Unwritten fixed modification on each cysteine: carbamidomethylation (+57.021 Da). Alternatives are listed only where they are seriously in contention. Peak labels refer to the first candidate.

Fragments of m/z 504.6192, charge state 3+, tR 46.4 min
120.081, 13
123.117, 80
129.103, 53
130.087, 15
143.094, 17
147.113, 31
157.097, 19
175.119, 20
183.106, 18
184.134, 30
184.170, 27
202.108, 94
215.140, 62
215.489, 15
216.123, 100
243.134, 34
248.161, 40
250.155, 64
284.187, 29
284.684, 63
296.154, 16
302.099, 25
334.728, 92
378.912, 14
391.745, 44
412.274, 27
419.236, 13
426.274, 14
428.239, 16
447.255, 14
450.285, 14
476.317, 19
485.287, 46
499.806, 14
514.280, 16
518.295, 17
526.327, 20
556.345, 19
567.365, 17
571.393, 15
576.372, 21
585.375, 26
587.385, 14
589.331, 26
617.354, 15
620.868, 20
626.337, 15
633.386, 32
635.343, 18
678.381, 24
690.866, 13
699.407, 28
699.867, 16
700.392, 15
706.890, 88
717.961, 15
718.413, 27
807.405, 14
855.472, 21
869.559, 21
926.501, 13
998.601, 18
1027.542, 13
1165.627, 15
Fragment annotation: {"147.11": "y1", "248.16": "y2", "869.56": "y8", "998.60": "y9", "499.81": "y9 2+", "556.35": "y10 2+", "620.87": "y11 2+", "678.38": "y12 2+", "706.89": "y13 2+", "157.10": "b2", "1165.63": "b11", "130.09": "y1-NH3", "426.27": "y8-H2O 2+", "129.10": "a2", "302.10": "GDE internal"}
Best match: VGDEIEVRPGIVTK, probability 99%
Mods: none; Chemical formula: C66H114N18O22; Mass error: +0.2 ppm; Matched intensity: 23%; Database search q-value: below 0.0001; Protein's organism: Ectocarpus siliculosus; Order taken from the database: V7-I11

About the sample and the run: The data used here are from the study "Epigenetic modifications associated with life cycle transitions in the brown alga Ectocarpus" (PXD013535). Species sampled: Ectocarpus siliculosus. Sample details: strain: Ec32; material: histones from isolated nuclei; extract: acid-extracted histones, SDS-PAGE gel band, protease digest. Enzyme used for proteolysis: trypsin. Which instrument and fragmentation? Q Exactive HF-X and HCD.